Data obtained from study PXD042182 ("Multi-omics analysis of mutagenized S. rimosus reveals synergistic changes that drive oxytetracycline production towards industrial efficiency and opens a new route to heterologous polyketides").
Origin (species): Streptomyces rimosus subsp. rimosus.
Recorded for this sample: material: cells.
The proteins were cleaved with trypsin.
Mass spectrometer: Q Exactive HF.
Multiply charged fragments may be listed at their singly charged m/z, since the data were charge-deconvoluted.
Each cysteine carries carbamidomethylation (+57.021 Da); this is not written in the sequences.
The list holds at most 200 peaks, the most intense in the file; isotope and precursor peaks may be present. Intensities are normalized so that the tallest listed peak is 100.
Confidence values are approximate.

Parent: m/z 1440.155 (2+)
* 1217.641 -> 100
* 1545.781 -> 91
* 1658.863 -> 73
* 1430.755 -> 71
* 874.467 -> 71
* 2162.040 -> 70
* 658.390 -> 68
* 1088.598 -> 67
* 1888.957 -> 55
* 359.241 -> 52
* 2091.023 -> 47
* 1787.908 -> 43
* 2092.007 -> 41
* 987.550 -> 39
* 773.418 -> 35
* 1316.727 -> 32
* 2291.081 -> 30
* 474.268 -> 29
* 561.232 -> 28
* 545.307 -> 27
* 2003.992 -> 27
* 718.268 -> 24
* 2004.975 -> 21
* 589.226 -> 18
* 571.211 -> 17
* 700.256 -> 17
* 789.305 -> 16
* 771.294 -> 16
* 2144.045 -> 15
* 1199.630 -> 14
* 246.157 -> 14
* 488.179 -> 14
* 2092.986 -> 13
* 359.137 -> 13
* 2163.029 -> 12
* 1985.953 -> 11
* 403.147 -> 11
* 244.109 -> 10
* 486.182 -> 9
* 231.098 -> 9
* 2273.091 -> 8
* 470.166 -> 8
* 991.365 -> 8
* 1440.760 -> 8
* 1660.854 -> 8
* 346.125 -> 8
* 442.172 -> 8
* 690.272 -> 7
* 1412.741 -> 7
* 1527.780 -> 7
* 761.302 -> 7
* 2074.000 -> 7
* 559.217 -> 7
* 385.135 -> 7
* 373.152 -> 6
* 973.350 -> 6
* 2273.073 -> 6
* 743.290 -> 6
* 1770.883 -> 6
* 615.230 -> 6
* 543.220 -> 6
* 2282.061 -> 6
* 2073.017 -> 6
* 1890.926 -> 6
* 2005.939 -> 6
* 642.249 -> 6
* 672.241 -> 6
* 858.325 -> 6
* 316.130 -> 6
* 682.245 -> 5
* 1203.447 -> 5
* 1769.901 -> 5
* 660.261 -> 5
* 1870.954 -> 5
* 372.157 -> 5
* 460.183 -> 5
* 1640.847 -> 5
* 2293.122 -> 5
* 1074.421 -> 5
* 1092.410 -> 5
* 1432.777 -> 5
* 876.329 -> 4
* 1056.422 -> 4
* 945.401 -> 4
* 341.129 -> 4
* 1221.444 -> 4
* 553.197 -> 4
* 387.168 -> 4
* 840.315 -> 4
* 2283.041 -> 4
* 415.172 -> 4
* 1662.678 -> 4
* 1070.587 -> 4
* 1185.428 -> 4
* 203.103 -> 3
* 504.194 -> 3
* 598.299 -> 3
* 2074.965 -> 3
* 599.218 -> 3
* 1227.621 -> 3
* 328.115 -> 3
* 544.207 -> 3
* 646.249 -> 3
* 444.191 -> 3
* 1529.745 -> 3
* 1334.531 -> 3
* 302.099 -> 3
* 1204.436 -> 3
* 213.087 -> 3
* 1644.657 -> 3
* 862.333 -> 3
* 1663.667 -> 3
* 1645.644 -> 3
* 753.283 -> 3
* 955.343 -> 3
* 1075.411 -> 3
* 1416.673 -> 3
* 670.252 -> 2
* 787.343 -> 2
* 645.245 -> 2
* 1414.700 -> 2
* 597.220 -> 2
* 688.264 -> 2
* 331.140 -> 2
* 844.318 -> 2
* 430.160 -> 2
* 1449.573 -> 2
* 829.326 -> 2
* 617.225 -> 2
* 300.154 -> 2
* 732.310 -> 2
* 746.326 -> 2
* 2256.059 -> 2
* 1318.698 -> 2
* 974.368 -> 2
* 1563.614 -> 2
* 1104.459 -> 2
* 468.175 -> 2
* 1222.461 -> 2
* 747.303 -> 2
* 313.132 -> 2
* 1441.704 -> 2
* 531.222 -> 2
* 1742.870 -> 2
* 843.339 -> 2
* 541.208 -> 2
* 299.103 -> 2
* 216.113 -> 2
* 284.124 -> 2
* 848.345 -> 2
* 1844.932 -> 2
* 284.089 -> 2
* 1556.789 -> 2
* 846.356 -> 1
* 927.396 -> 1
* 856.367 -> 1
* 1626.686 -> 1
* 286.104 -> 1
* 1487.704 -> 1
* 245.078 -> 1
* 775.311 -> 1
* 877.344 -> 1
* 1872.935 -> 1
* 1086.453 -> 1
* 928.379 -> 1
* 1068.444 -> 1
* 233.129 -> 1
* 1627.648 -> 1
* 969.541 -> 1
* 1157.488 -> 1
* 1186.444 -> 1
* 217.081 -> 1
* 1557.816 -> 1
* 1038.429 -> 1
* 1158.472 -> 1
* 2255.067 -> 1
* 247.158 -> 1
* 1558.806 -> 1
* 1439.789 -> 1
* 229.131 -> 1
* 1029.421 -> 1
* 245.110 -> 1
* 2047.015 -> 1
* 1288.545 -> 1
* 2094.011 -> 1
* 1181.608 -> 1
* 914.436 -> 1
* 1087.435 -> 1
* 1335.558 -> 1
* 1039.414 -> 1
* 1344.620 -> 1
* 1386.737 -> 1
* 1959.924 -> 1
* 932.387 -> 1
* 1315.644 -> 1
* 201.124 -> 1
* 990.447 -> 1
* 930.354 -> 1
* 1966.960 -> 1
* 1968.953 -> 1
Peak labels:
203.10  a2
213.09  b2-H2O
216.11  internal-GW-CO
217.08  internal-DT
229.13  y2-NH3
231.10  b2
244.11  internal-GW
245.08  internal-ED
245.11  internal-GW 13C
246.16  y2
247.16  y2 13C
284.09  internal-EDG-H2O
300.15  internal-DLA
302.10  internal-EDG
316.13  internal-WE
328.12  b3-H2O
346.13  b3
359.14  internal-DGW
359.24  y3
373.15  internal-GWE
385.14  b4-H2O
387.17  internal-WEA
403.15  b4
444.19  internal-GWEA
474.27  y4
488.18  internal-EDGW
545.31  y5
561.23  a5
571.21  b5-H2O
589.23  b5
658.39  y6
690.27  a6
700.26  b6-H2O
718.27  b6
771.29  b7-H2O
773.42  y7
789.31  b7
858.33  b8-H2O
874.47  y8
969.54  y9-H2O
973.35  b9-H2O
987.55  y9
991.37  b9
1070.59  y10-H2O
1088.60  y10
1092.41  b10
1199.63  y11-H2O
1203.45  b11-H2O
1217.64  y11
1334.53  b12
1412.74  y13-H2O
1430.76  y13
1449.57  b13
1527.78  y14-H2O
1545.78  y14
1563.61  b14
1640.85  y15-H2O
1644.66  b15-H2O
1658.86  y15
1662.68  b15
1769.90  y16-H2O
1787.91  y16
1870.95  y17-H2O
1888.96  y17
1985.95  y18-H2O
2003.99  y18
2073.02  y19-H2O
2091.02  y19
2144.05  y20-H2O
2162.04  y20
2163.03  y20 13C
2273.07  y21-H2O
2291.08  y21
Matches:
#1 TEDGWEASDTELDNVETLTDLADLAR (confidence 0.99)
Calculated monoisotopic mass: 2878.2992 Da
Share of listed intensity explained: 76%
Backbone bonds with an ion: 23 of 25
Protein match: tRNA adenosine deaminase-associated protein (SRIMR7_18405, A0ABY3Z6Q4)
Species: Streptomyces rimosus
Stretches of unproven order: T1-E2, A25-R26